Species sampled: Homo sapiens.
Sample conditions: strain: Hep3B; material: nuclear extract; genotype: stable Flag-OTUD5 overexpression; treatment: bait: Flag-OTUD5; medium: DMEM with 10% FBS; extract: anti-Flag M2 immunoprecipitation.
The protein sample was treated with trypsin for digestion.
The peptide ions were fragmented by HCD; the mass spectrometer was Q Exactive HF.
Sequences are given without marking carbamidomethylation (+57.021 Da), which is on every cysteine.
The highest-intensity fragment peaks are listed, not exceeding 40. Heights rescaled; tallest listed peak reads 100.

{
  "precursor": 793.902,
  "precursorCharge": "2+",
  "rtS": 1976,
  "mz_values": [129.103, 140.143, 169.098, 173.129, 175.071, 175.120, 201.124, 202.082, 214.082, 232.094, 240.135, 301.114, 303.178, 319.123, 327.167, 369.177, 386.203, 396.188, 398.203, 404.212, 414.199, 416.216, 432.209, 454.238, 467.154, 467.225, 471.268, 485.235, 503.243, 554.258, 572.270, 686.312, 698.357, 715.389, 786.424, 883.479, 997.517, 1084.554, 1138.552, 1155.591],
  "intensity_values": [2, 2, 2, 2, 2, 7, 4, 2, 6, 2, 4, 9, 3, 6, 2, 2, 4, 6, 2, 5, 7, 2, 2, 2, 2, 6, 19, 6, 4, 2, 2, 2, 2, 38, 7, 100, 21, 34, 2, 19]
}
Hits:
* SSGSLASNPAPFPAGAR - 0.99
Explained intensity: 91%
Cleavages seen: 12 of 16
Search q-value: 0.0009
Measured neutral mass: 1585.789 Da
Specificity: one end was not made by the enzyme
Stretches of unproven order: P11-F12, P13-A14, G15-A16
Peak annotations:
175.120	y1
303.178	y3
471.268	y5
715.389	y7
786.424	y8
883.479	y9
997.517	y10
1084.554	y11
1155.591	y12
175.071	b2
232.094	b3
319.123	b4
432.209	b5
503.243	b6
454.238	y5-NH3
698.357	y7-NH3
1138.552	y12-NH3
214.082	b3-H2O
301.114	b4-H2O
414.199	b5-H2O
485.235	b6-H2O
572.270	b7-H2O
686.312	b8-H2O
404.212	a5
169.098	internal PA
173.129	internal SL-CO
201.124	internal SL
202.082	internal SN
386.203	internal LASN